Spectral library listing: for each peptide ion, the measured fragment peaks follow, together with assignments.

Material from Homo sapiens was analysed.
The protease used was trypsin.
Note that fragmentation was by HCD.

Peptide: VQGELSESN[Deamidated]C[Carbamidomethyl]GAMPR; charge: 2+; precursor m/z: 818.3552
101.071 22 imm. Q
102.055 19 imm. E
117.102 53
129.102 32
130.086 12
147.113 20
159.076 18 int GE-CO
169.097 19
173.128 10 int LS-CO
175.119 26 y1
183.077 16
186.087 14 int QG
187.072 10 int GE
187.144 23
194.081 10
200.103 20
200.139 11 a2
201.123 18 int LS
211.107 34 b2-NH3
215.139 23 int EL-CO
228.134 82 b2
229.118 11
234.090 18
240.097 10
240.134 19
243.133 22 int EL
262.085 14
270.109 13
272.171 43 y2
285.156 27 b3
298.103 26
300.155 31 int GEL
311.135 13
315.130 29 int QGE
328.155 14
342.130 15
365.182 11
371.192 14
373.117 17
373.172 11
376.218 16
399.148 26
403.212 12 y3
411.186 11
414.197 14 b4
444.241 11
470.188 13
531.268 16 y5
612.332 11
643.378 40
691.302 100 y6
759.808 11
760.323 10
806.326 30 y7
851.462 21
874.451 64
893.359 51 y8
1022.412 27 y9
1023.399 11
1090.578 13
1109.435 71 y10
1222.509 35 y11
1262.598 23
1408.585 57 y13
Est. probability: 99%

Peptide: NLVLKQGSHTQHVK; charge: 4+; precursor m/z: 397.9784
110.072 13 imm. H
129.102 57 y1-H2O
130.086 11 y1-NH3
138.091 4
141.102 5
145.122 3
147.113 16 y1
149.573 2
155.107 1
155.118 17
159.099 2
160.881 2
183.113 15
185.164 28
200.139 49 a2
213.161 4
222.123 3
228.134 4 b2
237.990 22
243.188 2
246.181 6 y2
265.155 12
268.164 3
275.140 3
277.985 10
281.980 25
282.181 3
293.150 17
294.000 3
295.011 47
295.994 3
305.991 100
306.025 4
370.244 3 int LKQ
375.206 3 y6 2+
383.240 4 y3
392.471 2
410.222 3
417.165 3
429.200 3
438.224 4 y8-H2O 2+
438.718 3 y8-NH3 2+
444.716 2
447.236 3 y8 2+
452.722 3
493.748 5
502.260 5 y9-H2O 2+
502.751 22 y9-NH3 2+
511.263 4 y9 2+
558.290 3
566.799 4 y10-NH3 2+
575.314 17 y10 2+
612.343 11 y5
615.299 3
615.806 6
631.849 6 y11 2+
759.320 5
810.095 4
893.447 4
1274.305 5
Est. probability: 99%